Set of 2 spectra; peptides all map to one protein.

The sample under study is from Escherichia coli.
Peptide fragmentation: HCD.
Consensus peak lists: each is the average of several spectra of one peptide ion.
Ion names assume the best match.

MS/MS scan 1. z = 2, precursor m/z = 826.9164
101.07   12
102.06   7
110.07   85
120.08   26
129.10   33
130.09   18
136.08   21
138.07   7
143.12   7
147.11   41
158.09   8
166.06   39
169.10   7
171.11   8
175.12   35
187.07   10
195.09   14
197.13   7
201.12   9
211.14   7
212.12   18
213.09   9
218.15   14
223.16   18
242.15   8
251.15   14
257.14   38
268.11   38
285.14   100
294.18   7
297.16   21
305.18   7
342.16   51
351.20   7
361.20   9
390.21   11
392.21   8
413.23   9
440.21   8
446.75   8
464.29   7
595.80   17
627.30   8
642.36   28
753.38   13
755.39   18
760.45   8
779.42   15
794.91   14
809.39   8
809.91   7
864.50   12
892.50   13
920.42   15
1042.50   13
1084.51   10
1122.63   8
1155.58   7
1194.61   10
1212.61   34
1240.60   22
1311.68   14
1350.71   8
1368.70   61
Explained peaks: 110.07 = imm H, 120.08 = imm F, 129.10 = y1-H2O, 130.09 = y1-NH3, 143.12 = int GL-CO, 147.11 = y1, 171.11 = int GL, 195.09 = int HG, 201.12 = y2-NH3, 218.15 = y2, 242.15 = int GLA, 257.14 = a2, 285.14 = b2, 305.18 = y3, 342.16 = b3, 392.21 = y4, 753.38 = y15 2+, 755.39 = y7, 1042.50 = y10, 1155.58 = y11, 1212.61 = y12, 1311.68 = y13, 1368.70 = y14
Match: FHGVGLATDIVESSAK with a sodium ion in place of a proton (+21.982 Da); the site is not settled
Confidence: firm
Alternative assignments: none close

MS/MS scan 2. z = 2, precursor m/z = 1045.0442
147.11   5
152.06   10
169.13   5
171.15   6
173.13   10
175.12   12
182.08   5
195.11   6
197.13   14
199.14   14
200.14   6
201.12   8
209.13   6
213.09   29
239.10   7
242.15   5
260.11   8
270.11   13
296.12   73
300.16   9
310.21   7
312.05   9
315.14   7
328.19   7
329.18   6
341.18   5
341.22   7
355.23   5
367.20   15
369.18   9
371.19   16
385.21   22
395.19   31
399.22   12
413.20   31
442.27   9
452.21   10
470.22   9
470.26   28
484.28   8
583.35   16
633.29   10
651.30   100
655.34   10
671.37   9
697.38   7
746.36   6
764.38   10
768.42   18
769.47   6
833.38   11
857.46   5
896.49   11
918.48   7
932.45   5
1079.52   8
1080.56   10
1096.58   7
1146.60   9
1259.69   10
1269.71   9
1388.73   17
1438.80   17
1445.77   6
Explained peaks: 171.15 = a2, 182.08 = y1, 199.14 = b2, 239.10 = y2, 300.16 = int VEA, 328.19 = b3, 329.18 = int TIN, 341.22 = int INI, 371.19 = int VEAA, 385.21 = int EAAI, 399.22 = b4, 413.20 = int PDTV, 442.27 = a5, 470.22 = int PDTVG, 470.26 = b5, 583.35 = b6, 633.29 = y6-H2O, 651.30 = y6, 697.38 = b7, 764.38 = y7, 768.42 = b8, 896.49 = b10, 1080.56 = b12-H2O, 1438.80 = b15
Match: VVEAAINAGATTINIPDTVGY
Confidence: firm
Alternative assignments: none close

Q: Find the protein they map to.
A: 2-isopropylmalate synthase (leuA, P09151).

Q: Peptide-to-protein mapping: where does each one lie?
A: VVEAAINAGATTINIPDTVGY (154-174), FHGVGLATDIVESSAK (475-490).

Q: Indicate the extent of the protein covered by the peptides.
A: Residues covered: 37; residues in the protein: 523; coverage: 7%.